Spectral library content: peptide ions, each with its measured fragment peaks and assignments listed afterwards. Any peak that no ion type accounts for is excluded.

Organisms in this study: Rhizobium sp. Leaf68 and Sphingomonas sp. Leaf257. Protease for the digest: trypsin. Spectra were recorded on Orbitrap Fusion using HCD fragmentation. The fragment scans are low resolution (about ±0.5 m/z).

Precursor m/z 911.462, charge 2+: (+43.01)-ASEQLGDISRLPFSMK
* 130.08;26 (y1-NH3+)
* 147.06;30 (y1+)
* 313.11;43 (b3-H2O+)
* 331.07;36 (b3+)
* 365.14;35 (y3+)
* 459.14;39 (b4+)
* 572.22;35 (b5+)
* 609.42;76 (y5+)
* 610.44;27 (y5+ 13C)
* 746.66;48 (y13++)
* 854.63;82 (y15++)
* 944.48;100 (b9+)
* 965.55;37 (y8+)
* 1078.57;29 (y9+)
Certainty: 0.90